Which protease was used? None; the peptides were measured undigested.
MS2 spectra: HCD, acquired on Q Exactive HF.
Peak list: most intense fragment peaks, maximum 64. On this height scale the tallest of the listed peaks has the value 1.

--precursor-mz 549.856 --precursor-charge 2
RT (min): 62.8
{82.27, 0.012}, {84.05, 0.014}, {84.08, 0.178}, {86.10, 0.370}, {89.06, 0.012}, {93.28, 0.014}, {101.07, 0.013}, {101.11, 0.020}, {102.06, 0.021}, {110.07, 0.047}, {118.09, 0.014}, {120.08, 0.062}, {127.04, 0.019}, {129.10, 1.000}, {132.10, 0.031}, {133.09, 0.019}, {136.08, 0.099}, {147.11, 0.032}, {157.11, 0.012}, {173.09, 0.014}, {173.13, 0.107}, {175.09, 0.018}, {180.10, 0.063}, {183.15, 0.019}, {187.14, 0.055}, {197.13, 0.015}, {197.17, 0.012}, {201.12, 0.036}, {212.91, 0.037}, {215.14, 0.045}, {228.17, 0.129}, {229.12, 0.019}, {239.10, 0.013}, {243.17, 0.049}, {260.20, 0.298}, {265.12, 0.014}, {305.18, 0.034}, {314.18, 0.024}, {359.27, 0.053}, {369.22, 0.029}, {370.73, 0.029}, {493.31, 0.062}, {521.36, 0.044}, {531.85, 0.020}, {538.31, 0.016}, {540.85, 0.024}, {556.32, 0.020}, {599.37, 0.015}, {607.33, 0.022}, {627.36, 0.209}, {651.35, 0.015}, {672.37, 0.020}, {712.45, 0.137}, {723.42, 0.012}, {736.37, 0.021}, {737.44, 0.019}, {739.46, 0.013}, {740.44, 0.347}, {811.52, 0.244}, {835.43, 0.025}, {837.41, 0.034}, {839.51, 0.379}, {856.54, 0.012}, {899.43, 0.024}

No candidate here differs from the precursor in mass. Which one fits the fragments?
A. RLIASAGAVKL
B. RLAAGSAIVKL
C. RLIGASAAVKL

Best fit: B
Matched ions (b and y): 6 for A, 9 for B and 6 for C.

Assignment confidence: 99%
Fragment assignments:
84.08,K-NH3 immonium
86.10,L/I immonium
101.11,K immonium
132.10,y1
228.17,internal-VK
243.17,y2-NH3
260.20,y2
305.18,b7-H2O²⁺
314.18,b7²⁺
359.27,y3
370.73,b8²⁺
538.31,b6-H2O
540.85,prec-H2O²⁺
556.32,b6
599.37,a7
627.36,b7
712.45,a8
723.42,b8-NH3
740.44,b8
811.52,a9
839.51,b9